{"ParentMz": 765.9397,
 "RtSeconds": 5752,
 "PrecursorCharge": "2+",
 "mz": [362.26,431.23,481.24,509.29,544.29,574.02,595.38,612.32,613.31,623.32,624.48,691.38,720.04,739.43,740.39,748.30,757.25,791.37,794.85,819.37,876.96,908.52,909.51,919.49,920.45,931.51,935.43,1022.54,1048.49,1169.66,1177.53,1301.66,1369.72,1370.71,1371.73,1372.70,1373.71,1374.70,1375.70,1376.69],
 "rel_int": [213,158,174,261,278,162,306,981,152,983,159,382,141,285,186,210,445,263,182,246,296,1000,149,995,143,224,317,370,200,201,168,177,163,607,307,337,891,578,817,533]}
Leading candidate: [TMTpro]-GFNPAQPLNIR
P(correct): 99%
PTMs: a TMTpro tag on the N-terminus
Monoisotopic mass: 1529.8639 Da
Precursor error: +0.6 ppm
Explained intensity: 48%
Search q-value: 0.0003
Organism: Homo sapiens
Measured neutral mass: 1529.865 Da
Order not fixed by the main ion series: P4-A5, P7-R11
Annotation: b1 362.26, a2 481.24, b2 509.29, a3 595.38, y5 612.32, y5 isotope 613.31, b3 623.32, b3 isotope 624.48, y6 740.39, precursor-H2O++ 757.25, b5 791.37, y8 908.52, y8 isotope 909.51, b6 919.49, b6 isotope 920.45, y9 1022.54, y10 1169.66

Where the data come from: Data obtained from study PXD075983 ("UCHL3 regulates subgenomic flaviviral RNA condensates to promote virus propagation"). The sample was obtained from Homo sapiens. Conditions of this sample: strain: HEK293; material: streptavidin pulldown of cell lysate; extract: biotinylated proteins (BASU proximity labelling, streptavidin enrichment); mixed conditions: ZIKV sfRNA-BoxB or control RNA motif, Zika virus or mock infection. Protease: trypsin. Instrument used: Q Exactive HF. Fragmentation used: CID. Low-resolution MS/MS; allow 0.5 m/z on fragment masses.